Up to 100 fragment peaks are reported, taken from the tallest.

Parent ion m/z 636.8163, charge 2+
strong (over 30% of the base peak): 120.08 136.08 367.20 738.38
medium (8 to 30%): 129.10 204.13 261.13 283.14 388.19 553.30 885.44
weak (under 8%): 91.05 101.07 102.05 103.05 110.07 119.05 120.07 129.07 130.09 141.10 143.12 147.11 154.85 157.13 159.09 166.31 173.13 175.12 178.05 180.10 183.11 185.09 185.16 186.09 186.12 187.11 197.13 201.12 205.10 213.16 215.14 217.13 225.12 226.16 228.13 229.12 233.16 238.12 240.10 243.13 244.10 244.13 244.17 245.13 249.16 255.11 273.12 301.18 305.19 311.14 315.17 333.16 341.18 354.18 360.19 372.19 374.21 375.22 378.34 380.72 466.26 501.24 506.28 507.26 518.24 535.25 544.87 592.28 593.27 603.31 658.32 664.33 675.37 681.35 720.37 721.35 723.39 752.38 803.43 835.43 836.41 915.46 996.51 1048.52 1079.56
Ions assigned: 147.11 y(1), 204.13 y(2), 367.20 y(3), 466.26 y(4), 553.30 y(5), 681.35 y(6), 341.18 y(6) 2+, 738.38 y(7), 885.44 y(8), 1048.52 y(9), 225.12 b(2), 388.19 b(3), 535.25 b(4), 592.28 b(5), 129.10 y(1)-H2O, 130.09 y(1)-NH3, 186.12 y(2)-H2O, 187.11 y(2)-NH3, 664.33 y(6)-NH3, 720.37 y(7)-H2O, 721.35 y(7)-NH3, 197.13 a(2), 360.19 a(3), 507.26 a(4), 186.09 GQ internal, 205.10 FG internal, 255.11 GQS-H2O internal, 273.12 GQS internal, 283.14 YF-CO internal, 311.14 YF internal, 315.17 QSV internal, 333.16 FGQ internal, 372.19 GQSV internal, 101.07 imm Q, 120.08 imm F, 136.08 imm Y
Candidate: [Gln->pyro-Glu]-QLYFGQSVYGK
How sure: very strong
Also possible: none found
PTMs: cyclisation to pyroglutamate on the N-terminus; Elemental formula: C61H85N13O17; Share of listed intensity explained: 76%; Cleavages seen: 9 of 10; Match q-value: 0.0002; Protein match: Aminomethyltransferase (SMACR_04291, A0A8S9A1M3); Location: 248-258; Stretches of unproven order: Q1-L2

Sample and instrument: In terms of species, the sample is from Sordaria macrospora. Digestion protease: trypsin. Recorded on Q Exactive HF. Fragment peaks have been charge-reduced to 1+ wherever their charge could be determined.